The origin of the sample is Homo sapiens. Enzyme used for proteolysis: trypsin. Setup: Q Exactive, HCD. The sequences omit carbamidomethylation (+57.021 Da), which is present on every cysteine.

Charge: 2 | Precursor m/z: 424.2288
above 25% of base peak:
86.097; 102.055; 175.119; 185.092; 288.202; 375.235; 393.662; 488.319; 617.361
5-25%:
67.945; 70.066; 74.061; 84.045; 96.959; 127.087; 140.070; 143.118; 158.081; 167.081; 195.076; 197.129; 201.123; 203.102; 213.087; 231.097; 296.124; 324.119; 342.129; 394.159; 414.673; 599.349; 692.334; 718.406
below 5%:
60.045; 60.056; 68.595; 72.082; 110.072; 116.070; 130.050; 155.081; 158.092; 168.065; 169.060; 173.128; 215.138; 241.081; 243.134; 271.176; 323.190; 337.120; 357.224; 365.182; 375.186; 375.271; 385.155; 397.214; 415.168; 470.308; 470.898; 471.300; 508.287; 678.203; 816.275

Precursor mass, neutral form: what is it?
With 1.00728 as the proton mass, (m/z − 1.00728) × 2 = 846.443 Da.

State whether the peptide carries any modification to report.
No modifications to list.

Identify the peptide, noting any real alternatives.
ETELSLR (prob. 0.99)

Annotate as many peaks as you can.
175.119 y1 | 288.202 y2 | 375.235 y3 | 488.319 y4 | 617.361 y5 | 718.406 y6 | 231.097 b2 | 158.092 y1-NH3 | 271.176 y2-NH3 | 357.224 y3-H2O | 470.308 y4-H2O | 599.349 y5-H2O | 213.087 b2-H2O | 342.129 b3-H2O | 102.055 a1 | 203.102 a2 | 173.128 internal LS-CO | 201.123 internal LS | 215.138 internal EL-CO | 243.134 internal EL | 60.045 imm. S | 74.061 imm. T | 84.045 imm. E-H2O | 86.097 imm. L/I

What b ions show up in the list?
b2.

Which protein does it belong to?
Zinc finger protein 512 (ZNF512, Q96ME7), residues 516 to 522 (shared; other genes: 2).